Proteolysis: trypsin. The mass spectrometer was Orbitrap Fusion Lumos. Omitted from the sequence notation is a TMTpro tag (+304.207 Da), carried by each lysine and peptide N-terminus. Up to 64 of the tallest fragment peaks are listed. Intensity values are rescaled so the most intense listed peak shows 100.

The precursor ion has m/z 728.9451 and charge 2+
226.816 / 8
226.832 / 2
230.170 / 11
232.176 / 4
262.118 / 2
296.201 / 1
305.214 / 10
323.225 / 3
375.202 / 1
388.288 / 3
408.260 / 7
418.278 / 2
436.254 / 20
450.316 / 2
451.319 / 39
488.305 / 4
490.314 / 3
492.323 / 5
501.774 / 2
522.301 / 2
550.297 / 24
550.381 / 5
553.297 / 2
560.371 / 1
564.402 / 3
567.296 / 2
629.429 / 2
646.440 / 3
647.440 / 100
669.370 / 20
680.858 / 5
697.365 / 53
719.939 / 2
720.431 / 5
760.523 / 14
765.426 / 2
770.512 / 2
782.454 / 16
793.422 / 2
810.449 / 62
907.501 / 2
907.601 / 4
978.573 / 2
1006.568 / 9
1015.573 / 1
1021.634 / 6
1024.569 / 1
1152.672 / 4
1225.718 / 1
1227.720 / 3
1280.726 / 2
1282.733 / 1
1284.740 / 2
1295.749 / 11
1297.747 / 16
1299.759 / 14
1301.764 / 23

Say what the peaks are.
262.12 (internal NF); 305.21 (tag ion); 375.20 (internal NFL); 408.26 (a1); 436.25 (b1); 451.32 (y1); 522.30 (a2); 550.30 (b2); 629.43 (y3-18); 647.44 (y3); 669.37 (a3); 697.37 (b3); 719.94 (parent-18^2+); 720.43 (parent-17^2+); 760.52 (y4); 782.45 (a4); 793.42 (b4-17); 810.45 (b4); 907.50 (b5); 907.60 (y5); 978.57 (a6); 1006.57 (b6); 1021.63 (y6)

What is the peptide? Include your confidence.
MNFLPVK [0.99]

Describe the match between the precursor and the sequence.
The theoretical value, m/z 728.9457, yields a relative error of -0.9 ppm.

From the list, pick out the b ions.
b1, b2, b3, b4, b5 and b6.

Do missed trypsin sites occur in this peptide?
No.

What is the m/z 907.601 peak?
mz=907.601; ion=y5; description=the last 5 residues (FLPVK), charge 1+